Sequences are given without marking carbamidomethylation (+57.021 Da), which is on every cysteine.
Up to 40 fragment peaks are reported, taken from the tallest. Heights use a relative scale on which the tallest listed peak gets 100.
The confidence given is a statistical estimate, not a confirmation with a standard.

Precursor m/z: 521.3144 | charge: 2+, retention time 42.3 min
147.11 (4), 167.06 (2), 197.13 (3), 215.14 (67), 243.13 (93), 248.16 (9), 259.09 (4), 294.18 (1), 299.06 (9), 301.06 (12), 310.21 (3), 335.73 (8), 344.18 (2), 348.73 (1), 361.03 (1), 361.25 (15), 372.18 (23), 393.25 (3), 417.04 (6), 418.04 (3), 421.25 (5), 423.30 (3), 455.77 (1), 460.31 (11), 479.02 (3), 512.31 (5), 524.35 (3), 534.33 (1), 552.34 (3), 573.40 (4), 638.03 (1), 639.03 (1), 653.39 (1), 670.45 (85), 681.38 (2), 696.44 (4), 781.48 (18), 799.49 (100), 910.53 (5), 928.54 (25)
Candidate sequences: {"LQ[Deamidated]EPIVLTK": 0.99}
Mods: deamidation on Q2; Calculated mass: 1040.6118 Da; Share of listed intensity explained: 89%; From protein: Rho GTPase-activating protein 12 (ARHGAP12, Q8IWW6); Residues: 411-419; Organism: Homo sapiens; Neutral mass: 1040.614 Da; Residues the ladder does not order: none
Marked peaks:
y1 147.11
a2 215.14
b2 243.13
y2 248.16
internal-Q[Deamidated]E 259.09
internal-PIV 310.21
y6++ 335.73
a3 344.18
y3 361.25
b3 372.18
internal-PIVL 423.30
y8-H2O++ 455.77
y4 460.31
parent-H2O++ 512.31
internal-PIVLT 524.35
y5 573.40
a6 653.39
y6 670.45
b6 681.38
y7-H2O 781.48
y7 799.49
y8-H2O 910.53
y8 928.54

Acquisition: The specimen is from Homo sapiens. The protein sample was treated with trypsin for digestion. Fragmented using HCD.